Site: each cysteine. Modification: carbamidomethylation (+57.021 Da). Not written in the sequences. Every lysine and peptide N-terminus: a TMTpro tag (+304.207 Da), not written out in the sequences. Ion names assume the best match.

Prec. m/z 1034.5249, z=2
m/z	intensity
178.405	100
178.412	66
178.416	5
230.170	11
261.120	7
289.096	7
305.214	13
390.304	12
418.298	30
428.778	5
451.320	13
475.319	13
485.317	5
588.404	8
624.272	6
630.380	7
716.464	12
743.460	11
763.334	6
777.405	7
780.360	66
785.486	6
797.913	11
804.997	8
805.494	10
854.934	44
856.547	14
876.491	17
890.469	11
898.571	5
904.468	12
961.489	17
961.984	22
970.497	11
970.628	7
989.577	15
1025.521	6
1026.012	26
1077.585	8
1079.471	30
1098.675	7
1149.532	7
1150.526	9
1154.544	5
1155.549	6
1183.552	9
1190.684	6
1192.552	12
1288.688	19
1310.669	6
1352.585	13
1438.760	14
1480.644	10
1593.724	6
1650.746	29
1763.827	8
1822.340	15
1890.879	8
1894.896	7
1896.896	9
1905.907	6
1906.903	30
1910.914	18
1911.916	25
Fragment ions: no ion series assigned
Leading candidate: unknown

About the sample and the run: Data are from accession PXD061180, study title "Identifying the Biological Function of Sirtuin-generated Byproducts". Derived from Homo sapiens. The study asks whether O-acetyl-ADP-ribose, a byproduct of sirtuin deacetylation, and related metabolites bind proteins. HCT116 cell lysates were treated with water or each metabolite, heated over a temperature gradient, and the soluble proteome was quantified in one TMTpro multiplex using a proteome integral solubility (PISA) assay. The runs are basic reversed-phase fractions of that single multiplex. HCT116 NP-40 lysates treated 30 min with 1 mM metabolite or water, heated 48-58 °C, soluble fraction pooled, SP3 trypsin/LysC digestion, TMTpro labelling, basic RP fractionation (12 fractions), nanoLC-MS/MS on Orbitrap Fusion Lumos, HCD MS2. Recorded for this sample: strain: HCT116; material: cell lysate; extract: soluble fraction after 48-58 °C heat gradient; multiplexed treatments: water control, O-acetyl-ADP-ribose, ADP-ribose, nicotinamide, NAD, AMP (1 mM each). The proteins had been digested by trypsin. Which instrument and fragmentation? Orbitrap Fusion Lumos and HCD.